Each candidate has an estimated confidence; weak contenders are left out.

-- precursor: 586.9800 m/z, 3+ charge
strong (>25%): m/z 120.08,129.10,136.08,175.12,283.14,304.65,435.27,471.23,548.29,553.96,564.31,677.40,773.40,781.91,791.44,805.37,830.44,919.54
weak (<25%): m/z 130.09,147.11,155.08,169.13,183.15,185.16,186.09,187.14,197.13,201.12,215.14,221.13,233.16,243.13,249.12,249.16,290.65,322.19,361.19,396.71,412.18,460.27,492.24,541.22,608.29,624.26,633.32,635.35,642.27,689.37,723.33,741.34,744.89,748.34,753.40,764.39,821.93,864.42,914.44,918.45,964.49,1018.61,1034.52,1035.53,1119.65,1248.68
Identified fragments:
120.08 → immonium F
155.08 → PG internal
169.13 → a2
175.12 → y1
186.09 → GQ internal
197.13 → b2
201.12 → TV internal
215.14 → LE-CO internal
243.13 → LE internal
283.14 → PGQ internal
322.19 → y2
412.18 → PGQE internal
435.27 → y3
460.27 → y7^2
541.22 → PGQEE internal
553.96 → y14^3
564.31 → y4
642.27 → PGQEET internal
677.40 → y5
689.37 → y11^2
723.33 → b7-H2O
741.34 → b7
744.89 → y12-NH3^2
753.40 → y12^2
773.40 → y13-NH3^2
781.91 → y13^2
791.44 → y6
821.93 → y14-NH3^2
830.44 → y14^2
919.54 → y7
1018.61 → y8
1119.65 → y9
1248.68 → y10
Hits:
* VPGQEETVKNLEIFR: 99%
PTMs: none; Formula: C78H127N21O25; Bonds covered: 14 of 14; Source protein: Ubiquitin carboxyl-terminal hydrolase 9X (USP9X, Q93008); Organism: Homo sapiens; Order not shown by the fragments: none

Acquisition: Origin (species): Homo sapiens. Sample conditions: run type: fraction series; strain: HEK293; material: cells; dose: 250 µg peptide; fraction: 03. The digest was prepared with trypsin. Ion dissociation was performed by HCD.